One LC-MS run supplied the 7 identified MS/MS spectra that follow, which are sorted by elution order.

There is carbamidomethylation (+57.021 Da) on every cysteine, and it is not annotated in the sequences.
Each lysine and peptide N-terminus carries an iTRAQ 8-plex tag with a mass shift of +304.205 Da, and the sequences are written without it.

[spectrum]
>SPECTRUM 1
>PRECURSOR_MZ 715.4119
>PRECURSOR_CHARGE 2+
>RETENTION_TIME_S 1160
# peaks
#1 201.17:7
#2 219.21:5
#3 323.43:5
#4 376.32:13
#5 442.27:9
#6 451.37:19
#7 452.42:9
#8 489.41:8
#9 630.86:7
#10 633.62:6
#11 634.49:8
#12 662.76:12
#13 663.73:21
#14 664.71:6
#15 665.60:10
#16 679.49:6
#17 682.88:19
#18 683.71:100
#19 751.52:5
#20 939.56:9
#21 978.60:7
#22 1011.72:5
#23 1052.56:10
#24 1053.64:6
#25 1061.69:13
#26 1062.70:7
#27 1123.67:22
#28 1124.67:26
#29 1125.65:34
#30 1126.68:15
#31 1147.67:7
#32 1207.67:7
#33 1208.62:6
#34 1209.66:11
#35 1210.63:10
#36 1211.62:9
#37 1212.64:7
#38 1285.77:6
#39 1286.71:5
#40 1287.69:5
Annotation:
| m/z | ion |
|---|---|
| 451.37 | y(1) |
| 679.49 | y(3) |
| 751.52 | b(4) |
| 978.60 | y(6) |
Sequences that fit: {"M[Oxidation]EVAVEK": "90%"}
Precursor mass error: -1.1 ppm
Residues whose order the peaks leave open: E2-A4, V5-E6

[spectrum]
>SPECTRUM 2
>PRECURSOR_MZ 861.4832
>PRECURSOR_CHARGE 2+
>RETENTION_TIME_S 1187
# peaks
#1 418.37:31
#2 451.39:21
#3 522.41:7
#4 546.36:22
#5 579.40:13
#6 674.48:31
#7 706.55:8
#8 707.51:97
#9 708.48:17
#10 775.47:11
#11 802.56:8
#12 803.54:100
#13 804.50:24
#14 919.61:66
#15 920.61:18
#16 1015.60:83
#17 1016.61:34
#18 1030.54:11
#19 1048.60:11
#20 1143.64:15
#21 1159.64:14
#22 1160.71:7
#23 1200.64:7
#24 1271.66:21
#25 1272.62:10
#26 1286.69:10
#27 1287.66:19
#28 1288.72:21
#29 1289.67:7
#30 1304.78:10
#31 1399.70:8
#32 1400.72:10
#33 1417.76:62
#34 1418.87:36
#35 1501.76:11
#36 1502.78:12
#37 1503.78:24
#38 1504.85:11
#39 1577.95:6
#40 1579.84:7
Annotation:
| m/z | ion |
|---|---|
| 418.37 | b(1) |
| 451.39 | y(1) |
| 522.41 | y(2) |
| 546.36 | b(2) |
| 579.40 | y(3) |
| 674.48 | b(3) |
| 707.51 | y(5) |
| 708.48 | y(5) M+1 |
| 775.47 | a(4) |
| 803.54 | b(4) |
| 919.61 | y(7) |
| 920.61 | y(7) M+1 |
| 1015.60 | b(6) |
| 1016.61 | b(6) M+1 |
| 1030.54 | y(8)-H2O |
| 1048.60 | y(8) |
| 1143.64 | b(8) |
| 1159.64 | y(9)-NH3 |
| 1160.71 | y(9)-NH3 M+1 |
| 1200.64 | b(9) |
| 1271.66 | b(10) |
| 1272.62 | b(10) M+1 |
| 1286.69 | y(10)-H2O |
| 1287.66 | y(10)-NH3 |
| 1304.78 | y(10) |
Sequences that fit: {"LQQEPDGAGAK": "99%"}
Precursor mass error: -2.9 ppm
Residues whose order the peaks leave open: P5-D6, G7-A8

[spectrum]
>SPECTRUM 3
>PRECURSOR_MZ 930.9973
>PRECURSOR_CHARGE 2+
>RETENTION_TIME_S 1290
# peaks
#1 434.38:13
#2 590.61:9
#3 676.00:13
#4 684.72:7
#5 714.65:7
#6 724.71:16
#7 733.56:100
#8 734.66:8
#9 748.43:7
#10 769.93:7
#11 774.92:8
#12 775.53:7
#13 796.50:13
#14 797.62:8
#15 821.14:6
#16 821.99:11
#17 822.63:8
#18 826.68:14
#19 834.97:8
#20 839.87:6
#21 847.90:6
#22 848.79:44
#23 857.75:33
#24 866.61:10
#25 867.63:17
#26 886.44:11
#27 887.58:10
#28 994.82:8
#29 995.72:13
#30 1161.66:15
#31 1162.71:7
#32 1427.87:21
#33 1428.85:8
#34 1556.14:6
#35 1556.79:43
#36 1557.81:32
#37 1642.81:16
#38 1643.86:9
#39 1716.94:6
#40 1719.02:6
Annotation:
| m/z | ion |
|---|---|
| 434.38 | b(1) |
| 676.00 | b(6)++ |
| 714.65 | y(9)++ |
| 724.71 | b(7)-H2O++ |
| 733.56 | b(7)++ |
| 796.50 | y(6) |
| 797.62 | y(6) M+1 |
| 848.79 | b(9)++ or b(2)-H2O |
| 866.61 | b(2) |
| 867.63 | y(7) |
| 994.82 | b(3) |
| 995.72 | y(8) |
| 1427.87 | y(9) |
| 1428.85 | y(9) M+1 |
Sequences that fit: {"EKQAREDTEF": "99%"}
Precursor mass error: -2.1 ppm
Residues whose order the peaks leave open: R5-E6, T8-F10

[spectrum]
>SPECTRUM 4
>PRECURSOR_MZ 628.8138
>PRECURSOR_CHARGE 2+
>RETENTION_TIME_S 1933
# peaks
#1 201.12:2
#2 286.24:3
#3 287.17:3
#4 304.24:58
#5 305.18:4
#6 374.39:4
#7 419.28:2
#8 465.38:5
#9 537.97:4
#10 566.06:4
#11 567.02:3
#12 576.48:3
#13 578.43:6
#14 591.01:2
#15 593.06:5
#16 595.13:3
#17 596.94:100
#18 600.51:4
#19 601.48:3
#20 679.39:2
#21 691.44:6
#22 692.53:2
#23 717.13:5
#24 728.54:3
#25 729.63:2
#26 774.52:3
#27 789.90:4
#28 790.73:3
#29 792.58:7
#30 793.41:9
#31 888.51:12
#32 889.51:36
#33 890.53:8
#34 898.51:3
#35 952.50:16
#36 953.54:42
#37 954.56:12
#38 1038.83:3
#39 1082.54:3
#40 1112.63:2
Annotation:
| m/z | ion |
|---|---|
| 286.24 | y(2)-H2O |
| 304.24 | y(2) |
| 419.28 | y(3) |
| 465.38 | b(1) |
| 578.43 | b(2) |
| 679.39 | y(5) |
| 691.44 | b(3) |
| 692.53 | b(3) M+1 |
| 774.52 | y(6)-H2O |
| 792.58 | y(6) |
| 953.54 | b(5) |
| 954.56 | b(5) M+1 |
| 1082.54 | b(6) |
Sequences that fit: {"CILM[Oxidation]DER": "99%"}
Precursor mass error: -6.1 ppm
Residues whose order the peaks leave open: none

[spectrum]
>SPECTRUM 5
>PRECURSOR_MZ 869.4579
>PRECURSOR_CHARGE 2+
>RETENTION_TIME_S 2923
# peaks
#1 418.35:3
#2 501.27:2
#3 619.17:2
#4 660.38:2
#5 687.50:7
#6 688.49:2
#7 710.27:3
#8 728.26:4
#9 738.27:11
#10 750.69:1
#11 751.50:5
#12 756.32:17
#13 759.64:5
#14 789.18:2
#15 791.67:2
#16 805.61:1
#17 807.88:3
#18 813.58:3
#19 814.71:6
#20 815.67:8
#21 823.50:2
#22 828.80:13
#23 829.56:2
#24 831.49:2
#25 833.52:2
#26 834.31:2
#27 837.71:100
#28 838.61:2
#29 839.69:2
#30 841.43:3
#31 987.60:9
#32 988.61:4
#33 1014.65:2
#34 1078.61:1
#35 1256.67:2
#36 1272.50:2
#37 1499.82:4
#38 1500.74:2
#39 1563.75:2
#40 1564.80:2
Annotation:
| m/z | ion |
|---|---|
| 418.35 | b(1) |
| 660.38 | y(5) |
| 751.50 | b(4) |
| 987.60 | y(8) |
| 988.61 | y(8) M+1 |
| 1078.61 | b(7) |
| 1563.75 | b(11) |
| 1564.80 | b(11) M+1 |
Sequences that fit: {"LM[Oxidation]ADVVEEEARR": "90%"}
Precursor mass error: -1.2 ppm
Residues whose order the peaks leave open: M2-D4, V5-E7, E8-R11

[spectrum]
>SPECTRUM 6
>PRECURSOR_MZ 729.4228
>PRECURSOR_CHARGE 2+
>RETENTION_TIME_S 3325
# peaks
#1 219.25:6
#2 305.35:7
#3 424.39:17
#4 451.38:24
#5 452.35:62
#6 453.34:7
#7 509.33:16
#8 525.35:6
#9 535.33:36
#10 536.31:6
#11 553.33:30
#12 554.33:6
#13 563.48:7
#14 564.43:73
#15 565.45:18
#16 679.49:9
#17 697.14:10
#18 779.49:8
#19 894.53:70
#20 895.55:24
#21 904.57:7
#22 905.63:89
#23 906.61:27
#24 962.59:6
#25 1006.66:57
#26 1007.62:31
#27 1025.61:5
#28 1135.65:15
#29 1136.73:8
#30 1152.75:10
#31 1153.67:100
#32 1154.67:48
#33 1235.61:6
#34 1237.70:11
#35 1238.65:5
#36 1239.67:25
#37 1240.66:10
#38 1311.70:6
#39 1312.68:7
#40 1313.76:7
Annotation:
| m/z | ion |
|---|---|
| 424.39 | a(1) |
| 451.38 | y(1) |
| 452.35 | b(1) |
| 525.35 | a(2) |
| 535.33 | b(2)-H2O |
| 536.31 | b(2)-H2O M+1 |
| 553.33 | b(2) |
| 554.33 | b(2) M+1 |
| 564.43 | y(2) |
| 565.45 | y(2) M+1 |
| 679.49 | y(3) |
| 779.49 | b(4) |
| 894.53 | b(5) |
| 895.55 | b(5) M+1 |
| 905.63 | y(5) |
| 906.61 | y(5) M+1 |
| 1006.66 | y(6) |
Sequences that fit: {"FTPEDLK": "98%"}
Precursor mass error: -5.2 ppm
Residues whose order the peaks leave open: P3-E4

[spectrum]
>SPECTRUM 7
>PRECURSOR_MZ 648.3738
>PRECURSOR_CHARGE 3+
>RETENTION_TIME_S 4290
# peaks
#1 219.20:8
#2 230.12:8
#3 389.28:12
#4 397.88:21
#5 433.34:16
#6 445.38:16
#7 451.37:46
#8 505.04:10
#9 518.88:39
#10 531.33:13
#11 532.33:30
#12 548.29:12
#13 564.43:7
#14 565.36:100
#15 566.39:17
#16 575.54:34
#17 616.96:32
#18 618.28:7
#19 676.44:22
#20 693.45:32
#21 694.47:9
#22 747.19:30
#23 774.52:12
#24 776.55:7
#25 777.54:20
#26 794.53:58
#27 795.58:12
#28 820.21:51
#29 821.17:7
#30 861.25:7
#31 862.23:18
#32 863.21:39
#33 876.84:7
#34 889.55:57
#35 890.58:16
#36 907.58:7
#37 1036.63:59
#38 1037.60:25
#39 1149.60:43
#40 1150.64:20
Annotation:
| m/z | ion |
|---|---|
| 397.88 | y(4)++ |
| 433.34 | b(1) |
| 445.38 | b(5)++ or y(5)-H2O++ |
| 451.37 | y(1) |
| 518.88 | b(6)++ |
| 532.33 | b(2) |
| 548.29 | y(2)-NH3 |
| 565.36 | y(2) |
| 566.39 | y(2) M+1 |
| 575.54 | b(7)++ |
| 616.96 | b(8)-H2O++ |
| 676.44 | y(3)-NH3 |
| 693.45 | y(3) |
| 694.47 | y(3) M+1 |
| 747.19 | b(10)++ or y(10)-H2O++ |
| 774.52 | b(4) |
| 776.55 | y(4)-H2O |
| 777.54 | y(4)-NH3 |
| 794.53 | y(4) |
| 795.58 | y(4) M+1 |
| 889.55 | b(5) |
| 890.58 | b(5) M+1 |
| 907.58 | y(5) |
| 1036.63 | b(6) |
| 1037.60 | b(6) M+1 |
| 1149.60 | b(7) |
| 1150.64 | b(7) M+1 |
Sequences that fit: {"QVIEDFITQNK": "99%"}
Precursor mass error: +0.6 ppm
Residues whose order the peaks leave open: I3-E4

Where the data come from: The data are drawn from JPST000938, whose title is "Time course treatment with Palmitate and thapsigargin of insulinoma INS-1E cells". The sample material stems from Rattus rattus. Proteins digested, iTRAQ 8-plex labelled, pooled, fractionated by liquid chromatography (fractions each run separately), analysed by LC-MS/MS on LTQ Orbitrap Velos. Conditions of this sample: material: INS-1E insulinoma cells; strain: INS-1E. The peptides come from proteins digested with trypsin. Fragmentation: CID; instrument: LTQ Orbitrap Velos. MS2 resolution: low (0.5 m/z tolerance).